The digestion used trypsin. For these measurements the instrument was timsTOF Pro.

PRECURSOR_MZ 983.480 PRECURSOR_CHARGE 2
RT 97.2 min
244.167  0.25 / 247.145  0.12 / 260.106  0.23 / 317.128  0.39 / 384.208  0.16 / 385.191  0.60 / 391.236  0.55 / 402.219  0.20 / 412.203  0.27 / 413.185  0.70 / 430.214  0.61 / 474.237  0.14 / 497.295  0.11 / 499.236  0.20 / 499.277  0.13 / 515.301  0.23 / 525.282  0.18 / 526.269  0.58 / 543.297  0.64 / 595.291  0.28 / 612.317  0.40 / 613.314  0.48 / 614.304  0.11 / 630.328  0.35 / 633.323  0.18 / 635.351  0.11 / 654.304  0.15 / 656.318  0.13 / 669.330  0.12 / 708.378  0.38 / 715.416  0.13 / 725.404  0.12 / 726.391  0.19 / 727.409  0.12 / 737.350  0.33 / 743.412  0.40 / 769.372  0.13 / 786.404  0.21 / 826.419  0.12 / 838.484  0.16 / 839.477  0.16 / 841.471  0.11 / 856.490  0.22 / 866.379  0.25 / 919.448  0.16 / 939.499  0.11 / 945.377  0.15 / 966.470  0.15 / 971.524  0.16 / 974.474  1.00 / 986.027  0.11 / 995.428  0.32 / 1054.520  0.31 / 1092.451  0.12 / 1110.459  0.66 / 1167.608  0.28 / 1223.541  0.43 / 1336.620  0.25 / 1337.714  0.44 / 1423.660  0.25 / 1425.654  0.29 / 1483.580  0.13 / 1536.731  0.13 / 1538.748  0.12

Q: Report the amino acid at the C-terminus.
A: It is lysine (K).

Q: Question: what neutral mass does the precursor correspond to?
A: It comes to 1964.945 Da, via (m/z − 1.00728) × 2.

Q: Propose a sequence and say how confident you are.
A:
* QMGILSLLDEEC(cam)WFPK - 0.99

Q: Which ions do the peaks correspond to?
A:
244.167 y2
260.106 b2
317.128 b3
391.236 y3
402.219 a4
412.203 b4-H2O
413.185 b4-NH3
430.214 b4
515.301 a5
525.282 b5-H2O
526.269 b5-NH3
543.297 b5
612.317 b6-H2O
630.328 b6
715.416 a7
725.404 b7-H2O
726.391 b7-NH3
737.350 y5
743.412 b7
838.484 b8-H2O
839.477 b8-NH3
856.490 b8
866.379 y6
919.448 y15++
971.524 b9
974.474 prec-H2O++
995.428 y7
1092.451 y8-H2O
1110.459 y8
1223.541 y9
1336.620 y10
1423.660 y11
1536.731 y12

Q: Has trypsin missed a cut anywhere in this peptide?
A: There are none.

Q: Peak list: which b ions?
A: b2, b3, b4, b5, b6, b7, b8 and b9.

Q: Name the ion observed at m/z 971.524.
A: You are looking at b9 at m/z 971.524, which corresponds to the first 9 residues (QMGILSLLD), charge 1+.